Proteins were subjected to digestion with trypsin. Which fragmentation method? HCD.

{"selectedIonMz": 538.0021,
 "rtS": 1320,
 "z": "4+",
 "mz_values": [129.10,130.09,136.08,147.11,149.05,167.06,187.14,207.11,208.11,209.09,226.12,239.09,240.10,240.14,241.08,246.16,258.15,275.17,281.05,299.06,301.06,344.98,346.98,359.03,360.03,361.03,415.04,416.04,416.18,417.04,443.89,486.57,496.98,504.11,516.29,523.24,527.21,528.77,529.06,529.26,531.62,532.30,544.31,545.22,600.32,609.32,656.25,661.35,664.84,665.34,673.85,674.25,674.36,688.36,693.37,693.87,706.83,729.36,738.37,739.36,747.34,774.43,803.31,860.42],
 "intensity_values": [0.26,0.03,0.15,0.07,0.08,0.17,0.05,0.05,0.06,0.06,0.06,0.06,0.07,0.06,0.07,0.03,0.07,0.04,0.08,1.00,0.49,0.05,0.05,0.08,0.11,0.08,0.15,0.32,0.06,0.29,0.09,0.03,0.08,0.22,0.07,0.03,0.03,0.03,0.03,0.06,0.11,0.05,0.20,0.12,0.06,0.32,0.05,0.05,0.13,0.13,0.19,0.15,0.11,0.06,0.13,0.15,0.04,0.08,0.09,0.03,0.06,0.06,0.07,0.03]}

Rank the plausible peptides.
1. DKGDEEEEGEEKLEEKQK (confident, 99%)

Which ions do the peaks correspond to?
y_1+ +K 147.11, y_2+ +Q 275.17, y_4+ +EK 532.30, y_5+ +E 661.35, y_6+ +L 774.43, y_8++ +EK 516.29, y_10++ +GE 609.32, y_11++ +E 673.85, y_12++ +E 738.37, b_4+ 416.18, b_5+ +E 545.22, b_7+ +EE 803.31, y_1-H2O+ 129.10, y_1-NH3+ 130.09, y_2-NH3+ 258.15, y_10-H2O++ 600.32, y_11-H2O++ 664.84, y_11-NH3++ 665.34, y_12-H2O++ 729.36, b_2-H2O+ 226.12, b_5-H2O+ 527.21, b_6-H2O+ 656.25

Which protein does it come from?
Calnexin (CANX, P27824), residues 536 to 553.

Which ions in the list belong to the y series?
y1, y2, y4, y5, y6, y8, y10, y11 and y12.